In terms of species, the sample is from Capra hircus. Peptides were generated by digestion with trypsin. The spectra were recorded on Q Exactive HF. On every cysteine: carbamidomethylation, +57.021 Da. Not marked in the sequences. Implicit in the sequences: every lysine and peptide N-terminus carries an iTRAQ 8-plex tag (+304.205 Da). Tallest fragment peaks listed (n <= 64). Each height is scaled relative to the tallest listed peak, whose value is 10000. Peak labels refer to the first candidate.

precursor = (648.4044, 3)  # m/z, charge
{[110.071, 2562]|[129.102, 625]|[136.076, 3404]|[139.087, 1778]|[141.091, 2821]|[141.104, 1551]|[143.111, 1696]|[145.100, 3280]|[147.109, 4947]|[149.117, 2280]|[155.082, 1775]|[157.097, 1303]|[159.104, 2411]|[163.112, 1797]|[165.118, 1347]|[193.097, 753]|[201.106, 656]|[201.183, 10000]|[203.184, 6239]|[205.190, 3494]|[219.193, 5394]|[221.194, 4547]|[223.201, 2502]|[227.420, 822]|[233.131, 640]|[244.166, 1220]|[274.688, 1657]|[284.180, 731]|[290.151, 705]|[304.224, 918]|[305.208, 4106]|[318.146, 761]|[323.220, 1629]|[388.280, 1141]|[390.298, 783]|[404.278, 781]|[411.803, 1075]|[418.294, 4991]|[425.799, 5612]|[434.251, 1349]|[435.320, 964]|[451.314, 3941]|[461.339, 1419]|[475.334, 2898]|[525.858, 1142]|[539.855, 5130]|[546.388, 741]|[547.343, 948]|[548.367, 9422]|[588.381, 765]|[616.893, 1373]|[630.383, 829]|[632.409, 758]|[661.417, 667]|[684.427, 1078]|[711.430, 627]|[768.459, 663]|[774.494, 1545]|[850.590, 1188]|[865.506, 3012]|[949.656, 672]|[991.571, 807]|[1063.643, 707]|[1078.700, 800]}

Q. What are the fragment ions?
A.
* 451.31 = y1 +K
* 548.37 = y2 +P
* 274.69 = y2(2+)
* 711.43 = y3 +Y
* 768.46 = y4 +G
* 865.51 = y5 +P
* 418.29 = b1 +L
* 850.59 = b2 +K
* 425.80 = b2(2+)
* 949.66 = b3 +V
* 475.33 = b3(2+)
* 1078.70 = b4 +E
* 539.86 = b4(2+)
* 588.38 = b5(2+) +P
* 616.89 = b6(2+) +G
* 390.30 = a1
* 661.42 = internal-KVE
* 136.08 = immonium Y

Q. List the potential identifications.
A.
1. LKVEPGYPK (confident)

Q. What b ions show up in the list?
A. b1, b2, b3, b4, b5 and b6.

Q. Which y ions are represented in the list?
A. y1, y2, y3, y4 and y5.